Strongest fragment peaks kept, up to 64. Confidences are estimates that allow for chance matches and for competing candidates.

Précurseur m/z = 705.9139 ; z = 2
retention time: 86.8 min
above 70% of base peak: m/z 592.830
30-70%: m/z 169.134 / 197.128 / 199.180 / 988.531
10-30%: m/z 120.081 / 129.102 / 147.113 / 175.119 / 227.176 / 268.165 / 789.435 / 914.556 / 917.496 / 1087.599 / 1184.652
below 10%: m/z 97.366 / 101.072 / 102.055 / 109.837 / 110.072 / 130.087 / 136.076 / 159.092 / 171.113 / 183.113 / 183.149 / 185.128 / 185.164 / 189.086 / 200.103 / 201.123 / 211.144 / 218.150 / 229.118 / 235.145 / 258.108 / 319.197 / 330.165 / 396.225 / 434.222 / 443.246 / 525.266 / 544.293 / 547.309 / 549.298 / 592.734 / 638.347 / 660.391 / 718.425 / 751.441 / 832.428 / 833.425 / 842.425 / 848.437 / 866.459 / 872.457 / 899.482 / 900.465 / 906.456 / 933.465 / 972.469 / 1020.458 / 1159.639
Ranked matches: {"LLPVAQELIDTAK": "99%"}
Calculated monoisotopic mass: 1409.8130 Da; Mass error: +0.2 ppm; Explained intensity: 84%; Cleavages seen: 11 of 12; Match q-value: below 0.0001; Taxon: Paracoccus denitrificans; Neutral mass: 1409.813 Da; Order not shown by the fragments: none
Annotated peaks: 101.07 [immonium Q], 102.06 [immonium E], 129.10 [y1-H2O], 130.09 [y1-NH3], 147.11 [y1], 169.13 [int PV-CO], 171.11 [int VA], 183.15 [int LP-CO], 197.13 [int PV], 199.18 [a2], 200.10 [int AQ], 201.12 [y2-NH3], 211.14 [int LP], 218.15 [y2], 227.18 [b2], 229.12 [int ID], 258.11 [int QE], 268.17 [int PVA], 319.20 [y3], 330.17 [int IDT], 396.23 [int PVAQ], 434.22 [y4], 525.27 [int PVAQE], 547.31 [y5], 592.83 [y11^2+], 638.35 [int PVAQEL], 660.39 [y6], 751.44 [b7], 789.44 [y7], 899.48 [y8-H2O], 900.47 [y8-NH3], 917.50 [y8], 988.53 [y9], 1087.60 [y10], 1184.65 [y11]

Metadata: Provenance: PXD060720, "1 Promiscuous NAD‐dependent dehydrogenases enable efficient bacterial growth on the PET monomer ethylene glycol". Biological source: Paracoccus denitrificans SD1. Experimental condition: material: cells. Enzyme used for proteolysis: trypsin. The instrument was Orbitrap Exploris 480, and the fragmentation method was HCD.